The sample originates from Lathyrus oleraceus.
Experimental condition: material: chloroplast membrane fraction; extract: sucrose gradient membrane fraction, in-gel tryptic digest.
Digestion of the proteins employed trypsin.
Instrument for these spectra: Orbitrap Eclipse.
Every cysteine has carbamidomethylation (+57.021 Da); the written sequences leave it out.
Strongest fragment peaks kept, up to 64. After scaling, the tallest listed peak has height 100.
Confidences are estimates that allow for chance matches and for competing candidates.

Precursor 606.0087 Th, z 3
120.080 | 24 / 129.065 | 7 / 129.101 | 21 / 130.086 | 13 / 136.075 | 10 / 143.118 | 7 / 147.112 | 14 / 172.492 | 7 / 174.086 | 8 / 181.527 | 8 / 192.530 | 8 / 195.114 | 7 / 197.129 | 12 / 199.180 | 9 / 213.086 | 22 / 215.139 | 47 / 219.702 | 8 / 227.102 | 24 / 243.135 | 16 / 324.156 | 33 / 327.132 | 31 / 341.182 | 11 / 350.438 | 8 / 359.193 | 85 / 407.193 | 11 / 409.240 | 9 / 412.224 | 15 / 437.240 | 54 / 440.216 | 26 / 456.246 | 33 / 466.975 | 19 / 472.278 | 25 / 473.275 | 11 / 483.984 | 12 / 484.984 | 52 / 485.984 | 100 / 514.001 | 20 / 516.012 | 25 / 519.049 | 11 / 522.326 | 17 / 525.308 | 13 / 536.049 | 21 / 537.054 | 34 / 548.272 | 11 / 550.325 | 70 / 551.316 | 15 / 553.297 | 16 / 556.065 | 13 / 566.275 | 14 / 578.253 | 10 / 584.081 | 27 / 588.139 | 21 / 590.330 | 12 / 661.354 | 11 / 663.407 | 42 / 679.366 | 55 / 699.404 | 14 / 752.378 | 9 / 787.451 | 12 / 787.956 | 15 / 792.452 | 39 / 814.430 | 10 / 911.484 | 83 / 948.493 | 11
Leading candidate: EIPPELILPDNILPDK
ID confidence: 99%
Calculated monoisotopic mass: 1815.0030 Da
Precursor error: +0.7 ppm
Cleavages seen: 10 of 15
Source protein: Gamma carbonic anhydrase 2 (KIW84_050530, A0A9D4WJY9)
Residues: 251-266
Species: Pisum sativum
Residues the ladder does not order: E1-I2, E5-L6, N11-I12, P14-D15
Fragment assignments: 147.112 y1, 359.193 y3, 472.278 y4, 699.404 y6, 814.430 y7, 911.484 y8, 456.246 y8²⁺, 787.451 y14²⁺, 243.135 b2, 437.240 b4, 679.366 b6, 792.452 b7, 129.101 y1-H2O, 130.086 y1-NH3, 341.182 y3-H2O, 548.272 b5-H2O, 661.354 b6-H2O, 215.139 a2, 324.156 internal PPE, 327.132 internal PDN, 440.216 internal LPDN, 550.325 internal PPELI, 553.297 internal PDNIL, 663.407 internal PPELIL, 787.956 y14²⁺+i